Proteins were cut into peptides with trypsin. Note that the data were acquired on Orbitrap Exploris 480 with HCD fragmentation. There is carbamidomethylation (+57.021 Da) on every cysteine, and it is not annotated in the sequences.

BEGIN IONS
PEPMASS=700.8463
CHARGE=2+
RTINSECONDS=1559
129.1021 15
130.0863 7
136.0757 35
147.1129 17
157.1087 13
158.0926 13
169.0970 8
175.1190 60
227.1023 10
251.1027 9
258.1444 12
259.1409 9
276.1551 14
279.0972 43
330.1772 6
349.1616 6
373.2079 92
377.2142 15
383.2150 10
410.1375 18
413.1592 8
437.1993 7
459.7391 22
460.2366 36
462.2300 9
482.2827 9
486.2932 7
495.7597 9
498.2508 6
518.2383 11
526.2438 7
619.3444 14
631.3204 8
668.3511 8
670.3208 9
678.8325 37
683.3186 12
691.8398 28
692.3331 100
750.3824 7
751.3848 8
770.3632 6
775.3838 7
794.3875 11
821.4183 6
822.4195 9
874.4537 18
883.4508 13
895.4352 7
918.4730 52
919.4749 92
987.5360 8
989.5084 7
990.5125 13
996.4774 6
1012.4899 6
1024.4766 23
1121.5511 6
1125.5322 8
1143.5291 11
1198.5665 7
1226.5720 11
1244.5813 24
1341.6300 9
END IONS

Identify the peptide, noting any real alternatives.
RTMELYTETTR (prob. 0.99)

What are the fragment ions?
imm Y 136.0757
y_1-H2O 157.1087
y_1-NH3 158.0926
y_1 175.1190
y_2-NH3 259.1409
y_3 377.2142
b_4 518.2383
b_5 631.3204
precursor-H2O²⁺ 691.8398
precursor-NH3²⁺ 692.3331
y_6 770.3632
b_6 794.3875
y_7 883.4508
b_7 895.4352
a_8 996.4774
y_8 1012.4899
b_8 1024.4766
b_9 1125.5322
y_9 1143.5291
b_10 1226.5720
y_10 1244.5813
Likely interfering peptide: YDMAPAMHVAHR/2 at m/z 699.82, with b_2 279.0972, y_3 383.2150, b_3 410.1375, y_4 482.2827, y_5 619.3444, y_6 750.3824, y_7 821.4183, y_8 918.4730, y_9 989.5084